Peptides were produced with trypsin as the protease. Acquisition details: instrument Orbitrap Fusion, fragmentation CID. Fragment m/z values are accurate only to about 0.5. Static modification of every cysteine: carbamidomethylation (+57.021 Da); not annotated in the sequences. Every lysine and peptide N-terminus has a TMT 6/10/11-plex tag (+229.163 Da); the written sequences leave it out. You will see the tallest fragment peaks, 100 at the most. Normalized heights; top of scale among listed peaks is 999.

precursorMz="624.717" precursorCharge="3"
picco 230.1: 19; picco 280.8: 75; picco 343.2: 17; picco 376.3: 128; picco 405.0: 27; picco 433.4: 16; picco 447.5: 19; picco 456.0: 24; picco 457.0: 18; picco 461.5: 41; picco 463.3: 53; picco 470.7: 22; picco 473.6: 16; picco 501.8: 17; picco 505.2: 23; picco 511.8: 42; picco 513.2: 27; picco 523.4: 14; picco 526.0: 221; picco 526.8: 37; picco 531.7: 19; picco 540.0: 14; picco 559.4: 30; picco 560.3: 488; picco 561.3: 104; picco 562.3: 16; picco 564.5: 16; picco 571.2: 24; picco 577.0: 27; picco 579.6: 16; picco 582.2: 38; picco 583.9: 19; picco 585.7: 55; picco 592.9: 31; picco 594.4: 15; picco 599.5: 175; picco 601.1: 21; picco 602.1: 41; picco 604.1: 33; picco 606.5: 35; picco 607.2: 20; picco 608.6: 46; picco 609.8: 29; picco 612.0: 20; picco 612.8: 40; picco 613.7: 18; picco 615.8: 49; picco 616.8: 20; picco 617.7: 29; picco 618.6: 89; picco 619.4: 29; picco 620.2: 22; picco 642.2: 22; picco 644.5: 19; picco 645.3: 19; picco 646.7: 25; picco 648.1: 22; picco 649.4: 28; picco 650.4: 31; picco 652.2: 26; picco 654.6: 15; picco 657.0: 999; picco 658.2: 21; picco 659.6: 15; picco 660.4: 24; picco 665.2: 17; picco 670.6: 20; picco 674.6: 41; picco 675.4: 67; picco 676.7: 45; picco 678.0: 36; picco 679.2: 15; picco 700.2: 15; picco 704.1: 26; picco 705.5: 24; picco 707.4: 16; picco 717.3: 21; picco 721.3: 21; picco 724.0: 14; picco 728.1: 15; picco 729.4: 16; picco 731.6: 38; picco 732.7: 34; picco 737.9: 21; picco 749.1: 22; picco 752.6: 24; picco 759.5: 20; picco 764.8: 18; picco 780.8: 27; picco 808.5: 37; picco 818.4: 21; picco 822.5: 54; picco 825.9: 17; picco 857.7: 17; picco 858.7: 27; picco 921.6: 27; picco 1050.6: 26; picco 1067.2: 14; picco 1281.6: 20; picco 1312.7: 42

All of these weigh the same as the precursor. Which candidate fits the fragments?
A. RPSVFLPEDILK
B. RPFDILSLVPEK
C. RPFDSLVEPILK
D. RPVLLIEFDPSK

Candidate D. Tally of matched b and y ions: 5 for A, 6 for B, 5 for C and 18 for D.

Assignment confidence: 0.99
Fragment assignments:
m/z 376.3: y1
m/z 461.5: b6(2+)
m/z 463.3: y2
m/z 526.0: b7(2+)
m/z 560.3: y3
m/z 561.3: y3 13C
m/z 599.5: b8(2+)
m/z 618.6: precursor-H2O(3+)
m/z 657.0: b9(2+)
m/z 675.4: y4
m/z 705.5: b10(2+)
m/z 808.5: b5
m/z 822.5: y5
m/z 921.6: b6
m/z 1050.6: b7
m/z 1312.7: b9